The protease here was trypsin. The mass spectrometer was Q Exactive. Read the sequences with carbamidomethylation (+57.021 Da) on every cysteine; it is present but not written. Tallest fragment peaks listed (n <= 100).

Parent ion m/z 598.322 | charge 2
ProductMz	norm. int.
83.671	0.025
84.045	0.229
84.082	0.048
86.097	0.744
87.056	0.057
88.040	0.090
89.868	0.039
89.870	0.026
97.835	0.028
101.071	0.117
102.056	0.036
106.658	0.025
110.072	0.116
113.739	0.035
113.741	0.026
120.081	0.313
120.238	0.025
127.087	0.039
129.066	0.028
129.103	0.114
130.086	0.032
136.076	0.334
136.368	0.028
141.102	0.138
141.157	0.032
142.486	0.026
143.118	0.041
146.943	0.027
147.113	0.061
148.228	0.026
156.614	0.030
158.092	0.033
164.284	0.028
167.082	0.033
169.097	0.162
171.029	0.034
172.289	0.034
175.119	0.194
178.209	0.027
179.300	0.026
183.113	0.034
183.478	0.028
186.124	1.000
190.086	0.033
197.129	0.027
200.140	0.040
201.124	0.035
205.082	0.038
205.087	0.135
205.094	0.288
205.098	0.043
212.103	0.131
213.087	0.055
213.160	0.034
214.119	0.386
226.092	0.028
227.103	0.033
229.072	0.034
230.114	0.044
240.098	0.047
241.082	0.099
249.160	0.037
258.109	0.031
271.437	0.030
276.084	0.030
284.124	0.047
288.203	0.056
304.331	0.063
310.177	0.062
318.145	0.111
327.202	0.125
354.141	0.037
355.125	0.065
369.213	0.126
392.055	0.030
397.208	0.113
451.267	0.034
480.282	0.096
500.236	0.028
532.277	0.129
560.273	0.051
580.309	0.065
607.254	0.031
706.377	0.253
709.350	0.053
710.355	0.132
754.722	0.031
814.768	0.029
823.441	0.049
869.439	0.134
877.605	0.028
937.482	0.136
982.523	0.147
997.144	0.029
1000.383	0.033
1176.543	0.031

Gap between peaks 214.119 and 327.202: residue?
Difference 113.083, in line with leucine or isoleucine (L/I) (residue mass 113.084).

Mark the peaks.
y1 at 147.113 | y2 at 310.177 | y4 at 480.282 | y6 at 706.377 | y7 at 869.439 | y8 at 982.523 | b2 at 214.119 | b3 at 327.202 | y1-H2O at 129.103 | y1-NH3 at 130.086 | a1 at 87.056 | a2 at 186.124 | internal-PEG at 284.124 | internal-PEGL at 397.208 | internal-PEGLY at 560.273 | imm(E-H2O) at 84.045 | imm(K-NH3) at 84.082 | imm(L/I) at 86.097 | imm(E) at 102.056 | imm(Y) at 136.076

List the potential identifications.
#1 NVLYPEGLYK: 99%